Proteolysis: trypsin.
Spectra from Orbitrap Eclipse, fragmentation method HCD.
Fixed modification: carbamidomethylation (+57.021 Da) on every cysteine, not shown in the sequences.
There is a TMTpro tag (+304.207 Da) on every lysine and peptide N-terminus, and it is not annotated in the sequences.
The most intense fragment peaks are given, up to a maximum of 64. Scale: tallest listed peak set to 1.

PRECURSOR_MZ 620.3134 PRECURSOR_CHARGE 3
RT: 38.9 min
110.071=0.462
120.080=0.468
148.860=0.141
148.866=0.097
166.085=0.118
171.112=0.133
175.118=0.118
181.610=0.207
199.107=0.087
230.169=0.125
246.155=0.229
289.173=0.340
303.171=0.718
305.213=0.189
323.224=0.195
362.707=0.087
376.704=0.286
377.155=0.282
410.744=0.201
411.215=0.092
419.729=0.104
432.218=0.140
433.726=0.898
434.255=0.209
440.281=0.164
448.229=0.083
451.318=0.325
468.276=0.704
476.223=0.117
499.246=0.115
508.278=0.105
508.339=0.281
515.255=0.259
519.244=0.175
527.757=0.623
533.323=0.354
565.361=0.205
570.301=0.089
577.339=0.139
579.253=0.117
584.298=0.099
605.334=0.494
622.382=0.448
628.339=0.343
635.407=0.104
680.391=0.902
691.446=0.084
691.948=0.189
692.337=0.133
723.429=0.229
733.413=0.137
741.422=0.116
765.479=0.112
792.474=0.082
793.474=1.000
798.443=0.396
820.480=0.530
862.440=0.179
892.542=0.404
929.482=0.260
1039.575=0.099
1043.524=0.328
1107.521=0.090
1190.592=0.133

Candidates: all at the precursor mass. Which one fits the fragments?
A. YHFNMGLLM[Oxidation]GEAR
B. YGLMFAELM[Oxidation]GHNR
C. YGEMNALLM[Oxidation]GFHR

Candidate A.

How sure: confident
Matched peaks: 433.726: b4++, 303.171: b2++, 468.276: b1, 527.757: b6++, 605.334: b2, 120.080: imm(F), 110.071: imm(H), 798.443: y8-CH4SO, 628.339: y6-CH4SO, 1043.524: y10-CH4SO, 376.704: b3++, 929.482: y9-CH4SO, 515.255: y5-CH4SO, 246.155: y2, 305.213: tag ion, 862.440: y8, 519.244: b6-NH3++, 440.281: a1, 432.218: y4, 577.339: a2, 1190.592: y11-CH4SO, 692.337: y6, 175.118: y1, 579.253: y5, 741.422: y7-CH4SO, 499.246: b5++, 584.298: b7++, 1107.521: y10
Likely interfering peptide: EVFLVM[Oxidation]PTGGGK/3 at m/z 620.36, with 451.318: y1, 508.339: y2, 533.323: b2, 565.361: y3, 622.382: y4, 680.391: b3, 723.429: y5, 793.474: b4, 820.480: y6, 892.542: b5, 1039.575: b6